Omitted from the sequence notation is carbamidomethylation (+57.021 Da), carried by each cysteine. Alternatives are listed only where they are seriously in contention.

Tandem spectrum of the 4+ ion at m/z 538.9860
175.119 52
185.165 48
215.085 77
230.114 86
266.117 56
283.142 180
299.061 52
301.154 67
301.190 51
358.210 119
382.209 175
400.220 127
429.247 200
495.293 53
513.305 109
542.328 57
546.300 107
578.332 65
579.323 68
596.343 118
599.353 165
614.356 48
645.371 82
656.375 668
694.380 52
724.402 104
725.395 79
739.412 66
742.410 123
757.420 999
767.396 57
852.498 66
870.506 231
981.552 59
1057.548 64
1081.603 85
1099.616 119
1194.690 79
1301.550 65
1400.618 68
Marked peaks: 1301.550 -> y(10), 1400.618 -> y(11)
Assignment: YDM(ox)DLVVCGHHQDFWSK [0.60] / another sequence or form [0.40]
Neutral mass: 2151.915 Da

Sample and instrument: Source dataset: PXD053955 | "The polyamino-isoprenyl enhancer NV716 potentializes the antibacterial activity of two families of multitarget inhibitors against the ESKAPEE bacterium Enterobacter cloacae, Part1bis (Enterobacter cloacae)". The sample was prepared from Enterobacter cloacae. The sample: strain: ATCC 23355; material: cell lysate; extract: streptavidin enrichment of click-labelled proteins. Enzyme used for proteolysis: trypsin. The measurements were made on Q Exactive Plus. The software merged each recognised isotope cluster into one peak at charge 1.